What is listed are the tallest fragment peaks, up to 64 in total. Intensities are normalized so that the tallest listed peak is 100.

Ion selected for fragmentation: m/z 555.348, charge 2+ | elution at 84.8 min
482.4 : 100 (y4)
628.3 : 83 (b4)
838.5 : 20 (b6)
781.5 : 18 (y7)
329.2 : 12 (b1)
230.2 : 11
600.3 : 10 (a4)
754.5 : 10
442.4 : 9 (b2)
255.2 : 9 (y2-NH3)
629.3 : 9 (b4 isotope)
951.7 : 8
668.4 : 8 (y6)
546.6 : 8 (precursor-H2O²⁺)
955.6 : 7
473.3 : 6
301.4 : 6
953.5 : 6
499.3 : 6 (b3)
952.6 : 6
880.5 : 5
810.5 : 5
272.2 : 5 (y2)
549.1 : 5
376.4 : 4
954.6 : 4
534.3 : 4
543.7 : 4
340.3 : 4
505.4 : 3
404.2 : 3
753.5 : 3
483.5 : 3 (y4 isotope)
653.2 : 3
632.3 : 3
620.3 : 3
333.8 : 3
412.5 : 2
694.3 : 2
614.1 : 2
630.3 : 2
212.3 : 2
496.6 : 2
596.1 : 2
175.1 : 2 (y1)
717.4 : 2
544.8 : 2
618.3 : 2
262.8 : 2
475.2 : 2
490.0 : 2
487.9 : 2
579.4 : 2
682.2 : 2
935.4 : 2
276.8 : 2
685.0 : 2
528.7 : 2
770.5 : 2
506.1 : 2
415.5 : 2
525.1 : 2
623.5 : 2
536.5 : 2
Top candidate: (+229.16)-VLGEPLPR
Match confidence: 0.99
Modifications: a TMT 6/10/11-plex tag on the N-terminus
Matched intensity: 64%
Bonds covered: 6 of 7
Protein: Uncharacterized protein (PAPYR_5849, A0ABQ8UGS2)
Position in protein: 329-336
Species: Paratrimastix pyriformis
Precursor neutral mass: 1108.681 Da

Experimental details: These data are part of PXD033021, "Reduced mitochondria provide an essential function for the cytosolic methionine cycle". The sample was obtained from Paratrimastix pyriformis. Sample conditions: material: cells; tmt channels: differential centrifugation subcellular fractions (LOPIT). Protease used: trypsin. The instrument was Orbitrap Fusion, and the fragmentation method was CID. The fragment scans are low resolution (about ±0.5 m/z).